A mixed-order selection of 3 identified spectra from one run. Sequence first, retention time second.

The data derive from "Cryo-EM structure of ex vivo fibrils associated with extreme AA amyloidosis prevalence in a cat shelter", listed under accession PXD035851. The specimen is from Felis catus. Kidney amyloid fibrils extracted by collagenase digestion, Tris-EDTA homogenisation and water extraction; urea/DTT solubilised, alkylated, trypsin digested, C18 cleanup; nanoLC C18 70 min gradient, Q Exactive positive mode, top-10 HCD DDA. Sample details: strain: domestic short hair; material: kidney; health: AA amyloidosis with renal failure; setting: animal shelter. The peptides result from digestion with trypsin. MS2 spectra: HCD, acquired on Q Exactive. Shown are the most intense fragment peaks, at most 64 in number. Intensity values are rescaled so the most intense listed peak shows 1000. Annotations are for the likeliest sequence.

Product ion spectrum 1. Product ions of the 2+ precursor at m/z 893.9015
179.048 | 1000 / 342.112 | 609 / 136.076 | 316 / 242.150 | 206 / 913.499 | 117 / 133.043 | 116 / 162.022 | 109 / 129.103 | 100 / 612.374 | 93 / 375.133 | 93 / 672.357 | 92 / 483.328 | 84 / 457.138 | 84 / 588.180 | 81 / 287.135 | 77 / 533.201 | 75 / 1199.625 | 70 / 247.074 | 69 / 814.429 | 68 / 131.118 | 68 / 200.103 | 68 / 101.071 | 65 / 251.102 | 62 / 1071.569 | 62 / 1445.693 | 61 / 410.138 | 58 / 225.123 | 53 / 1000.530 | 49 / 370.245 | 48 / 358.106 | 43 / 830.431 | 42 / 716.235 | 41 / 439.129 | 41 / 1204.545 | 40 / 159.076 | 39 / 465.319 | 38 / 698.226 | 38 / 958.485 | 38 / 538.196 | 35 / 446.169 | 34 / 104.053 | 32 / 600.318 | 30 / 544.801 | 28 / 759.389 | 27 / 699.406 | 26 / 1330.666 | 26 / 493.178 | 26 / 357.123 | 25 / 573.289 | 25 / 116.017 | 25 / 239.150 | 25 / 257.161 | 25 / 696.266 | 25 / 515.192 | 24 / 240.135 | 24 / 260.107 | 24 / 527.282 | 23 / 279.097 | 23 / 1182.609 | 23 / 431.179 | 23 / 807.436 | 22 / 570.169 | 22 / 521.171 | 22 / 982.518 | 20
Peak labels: [(179.05, "y(1) +C[Carbamidomethyl]"), (342.11, "y(2) +Y"), (457.14, "y(3) +D"), (588.18, "y(4) +M"), (716.24, "y(5) +Q"), (242.15, "b(2) +IQ"), (370.25, "b(3) +K"), (483.33, "b(4) +L"), (612.37, "b(5) +E"), (699.41, "b(6) +S"), (814.43, "b(7) +D"), (913.50, "b(8) +V"), (1000.53, "b(9) +S"), (1071.57, "b(10) +A"), (1199.63, "b(11) +Q"), (600.32, "b(11)^2"), (1330.67, "b(12) +M"), (1445.69, "b(13) +D"), (439.13, "y(3)-18"), (570.17, "y(4)-18"), (698.23, "y(5)-18"), (225.12, "b(2)-17"), (465.32, "b(4)-18"), (982.52, "b(9)-18"), (527.28, "b(10)-18^2"), (1182.61, "b(11)-17"), (159.08, "internal SA"), (200.10, "internal AQ"), (247.07, "internal MD"), (251.10, "internal DY-28"), (257.16, "internal QK"), (260.11, "internal QM"), (279.10, "internal DY"), (287.14, "internal SAQ"), (375.13, "internal QMD"), (410.14, "internal MDY"), (431.18, "internal ESDV"), (446.17, "internal AQMD"), (538.20, "internal QMDY"), (101.07, "Imm-Q"), (104.05, "Imm-M"), (133.04, "Imm-C(cam)"), (136.08, "Imm-Y")]
Sequences that fit:
1. IQKLESDVSAQMDYC[Carbamidomethyl] - 99%
RT: 47.1 min

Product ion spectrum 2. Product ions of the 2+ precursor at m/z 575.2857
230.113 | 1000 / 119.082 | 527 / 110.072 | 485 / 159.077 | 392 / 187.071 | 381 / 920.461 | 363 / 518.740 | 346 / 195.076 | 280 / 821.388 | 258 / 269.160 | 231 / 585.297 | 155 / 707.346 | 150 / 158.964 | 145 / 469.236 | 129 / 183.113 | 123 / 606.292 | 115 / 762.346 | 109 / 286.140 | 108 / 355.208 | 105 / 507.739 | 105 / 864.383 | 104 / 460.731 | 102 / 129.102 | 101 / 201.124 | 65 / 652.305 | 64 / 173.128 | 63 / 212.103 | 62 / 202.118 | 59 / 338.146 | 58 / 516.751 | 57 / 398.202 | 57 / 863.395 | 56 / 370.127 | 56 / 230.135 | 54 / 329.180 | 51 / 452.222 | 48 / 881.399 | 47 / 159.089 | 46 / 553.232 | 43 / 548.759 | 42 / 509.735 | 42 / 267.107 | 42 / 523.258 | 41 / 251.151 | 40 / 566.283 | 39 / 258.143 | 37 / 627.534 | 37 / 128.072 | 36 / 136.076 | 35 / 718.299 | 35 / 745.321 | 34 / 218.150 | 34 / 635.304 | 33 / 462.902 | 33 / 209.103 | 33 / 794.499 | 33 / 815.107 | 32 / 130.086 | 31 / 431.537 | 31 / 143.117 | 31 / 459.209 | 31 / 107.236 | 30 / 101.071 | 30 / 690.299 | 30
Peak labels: [(269.16, "y(2) +HL"), (398.20, "y(3) +E"), (469.24, "y(4) +A"), (606.29, "y(5) +H"), (707.35, "y(6) +T"), (821.39, "y(7) +N"), (920.46, "y(8) +V"), (460.73, "y(8)^2"), (230.11, "b(2) +TQ"), (329.18, "b(3) +V"), (881.40, "b(8)"), (509.74, "b(9)^2 +H"), (251.15, "y(2)-18"), (452.22, "y(8)-17^2"), (212.10, "b(2)-18"), (863.40, "b(8)-18"), (864.38, "b(8)-17"), (202.12, "a(2)"), (566.28, "parent-18^2"), (209.10, "internal HA"), (267.11, "internal EH"), (338.15, "internal HAE"), (101.07, "Imm-Q"), (110.07, "Imm-H")]
Sequences that fit:
1. TQVNTHAEHL - 99%
RT: 28.2 min

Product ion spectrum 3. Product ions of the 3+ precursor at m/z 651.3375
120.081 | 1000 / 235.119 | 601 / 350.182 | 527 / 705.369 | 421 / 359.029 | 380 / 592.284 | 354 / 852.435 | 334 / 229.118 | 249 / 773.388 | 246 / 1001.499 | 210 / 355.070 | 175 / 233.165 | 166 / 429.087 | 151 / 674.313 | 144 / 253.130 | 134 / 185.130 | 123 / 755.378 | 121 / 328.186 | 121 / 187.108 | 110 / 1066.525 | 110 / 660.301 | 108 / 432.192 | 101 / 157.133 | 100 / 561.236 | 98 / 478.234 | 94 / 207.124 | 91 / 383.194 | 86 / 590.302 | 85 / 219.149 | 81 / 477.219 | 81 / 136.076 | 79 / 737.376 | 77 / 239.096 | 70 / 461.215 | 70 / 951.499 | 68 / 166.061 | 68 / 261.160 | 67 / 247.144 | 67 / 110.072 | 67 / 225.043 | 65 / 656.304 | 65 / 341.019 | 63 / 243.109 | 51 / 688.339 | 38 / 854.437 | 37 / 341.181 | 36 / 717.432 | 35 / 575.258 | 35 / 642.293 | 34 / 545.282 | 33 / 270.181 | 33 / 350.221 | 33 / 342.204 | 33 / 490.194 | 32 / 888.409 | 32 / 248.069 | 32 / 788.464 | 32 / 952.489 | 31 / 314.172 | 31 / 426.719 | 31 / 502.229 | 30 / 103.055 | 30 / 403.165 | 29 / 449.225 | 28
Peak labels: [(253.13, "y(2) +HP"), (350.18, "y(3) +P"), (478.23, "y(4) +Q"), (592.28, "y(5) +N"), (705.37, "y(6) +L"), (852.44, "y(7) +F"), (426.72, "y(7)^2"), (951.50, "y(8) +V"), (1066.53, "y(9) +D"), (590.30, "y(10)^2 +L"), (185.13, "b(2) +IA"), (432.19, "b(4) +SC[Carbamidomethyl]"), (545.28, "b(5) +L"), (674.31, "b(6) +E"), (773.39, "b(7) +V"), (1001.50, "b(9) +LD"), (235.12, "y(2)-18"), (461.22, "y(4)-17"), (575.26, "y(5)-17"), (688.34, "y(6)-17"), (656.30, "b(6)-18"), (755.38, "b(7)-18"), (157.13, "a(2)"), (219.15, "internal VF-28"), (229.12, "internal EV"), (233.17, "internal FL-28"), (243.11, "internal NQ"), (247.14, "internal VF"), (248.07, "internal SC[Carbamidomethyl]"), (261.16, "internal FL"), (328.19, "internal VLD"), (342.20, "internal LEV"), (403.17, "internal C[Carbamidomethyl]LE"), (477.22, "internal NQPH"), (490.19, "internal SC[Carbamidomethyl]LE"), (502.23, "internal C[Carbamidomethyl]LEV"), (110.07, "Imm-H"), (120.08, "Imm-F")]
Sequences that fit:
1. IASC[Carbamidomethyl]LEVLDVFLNQPHP - 99%
RT: 74.9 min